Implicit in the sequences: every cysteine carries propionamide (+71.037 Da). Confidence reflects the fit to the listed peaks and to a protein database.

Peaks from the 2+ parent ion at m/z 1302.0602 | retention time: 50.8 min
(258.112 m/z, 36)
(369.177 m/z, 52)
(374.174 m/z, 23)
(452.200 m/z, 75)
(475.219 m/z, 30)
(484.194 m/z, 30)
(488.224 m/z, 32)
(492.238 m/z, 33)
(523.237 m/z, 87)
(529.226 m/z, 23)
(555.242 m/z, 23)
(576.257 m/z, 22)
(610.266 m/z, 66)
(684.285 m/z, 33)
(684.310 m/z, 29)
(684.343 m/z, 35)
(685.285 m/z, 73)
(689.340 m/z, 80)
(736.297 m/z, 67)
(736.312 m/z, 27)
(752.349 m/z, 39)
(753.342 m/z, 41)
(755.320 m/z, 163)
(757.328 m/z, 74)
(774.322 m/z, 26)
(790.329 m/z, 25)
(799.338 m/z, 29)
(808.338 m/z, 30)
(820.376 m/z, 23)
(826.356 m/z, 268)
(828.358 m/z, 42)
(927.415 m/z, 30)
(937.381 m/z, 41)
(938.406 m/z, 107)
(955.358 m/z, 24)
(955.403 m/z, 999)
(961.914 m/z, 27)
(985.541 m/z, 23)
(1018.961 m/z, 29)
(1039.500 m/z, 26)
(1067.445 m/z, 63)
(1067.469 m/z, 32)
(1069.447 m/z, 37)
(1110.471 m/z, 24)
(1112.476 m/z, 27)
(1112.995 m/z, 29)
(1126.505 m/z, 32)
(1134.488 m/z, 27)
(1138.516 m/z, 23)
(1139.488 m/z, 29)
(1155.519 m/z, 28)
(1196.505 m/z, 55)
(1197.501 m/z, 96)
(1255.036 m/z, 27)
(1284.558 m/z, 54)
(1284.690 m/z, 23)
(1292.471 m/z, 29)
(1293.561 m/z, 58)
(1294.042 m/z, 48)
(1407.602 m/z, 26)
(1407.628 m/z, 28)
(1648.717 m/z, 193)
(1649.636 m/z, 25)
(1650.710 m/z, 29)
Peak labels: 955.403 = b10, 826.356 = b9, 1648.717 = y19, 755.320 = b8, 938.406 = y11, 523.237 = y6, 452.200 = y5, 610.266 = y7, 1067.445 = y12, 1293.561 = b14, 1196.505 = b13, 369.177 = b4, 937.381 = b10-H2O, 752.349 = y9, 684.285 = b7, 808.338 = b9-H2O, 1407.628 = y16, 555.242 = b6
Candidate: EAPAEGEAAEPGSPTAAEGEAASAASSTS
Match confidence: 98%
PTMs: none; Molecular formula: C104H163N29O49; Calculated monoisotopic mass: 2602.1154 Da; Mass error: -3.7 ppm; Matched intensity: 60%; From protein: Myristoylated alanine-rich C-kinase substrate (MARCKS, P29966); Residues: 106-134; Peptide ends: one end was not made by the enzyme; Order taken from the database: E1-A4, E5-G6, P11-S13, T15-A17, G19-E20, A25-S29

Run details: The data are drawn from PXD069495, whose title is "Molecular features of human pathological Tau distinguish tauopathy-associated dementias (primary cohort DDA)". The sample derives from Homo sapiens. Sample conditions: material: cerebral cortex; clinical group: Alzheimer disease; extract: sarkosyl-insoluble fraction. The proteins underwent trypsin digestion. MS/MS acquired on timsTOF Pro.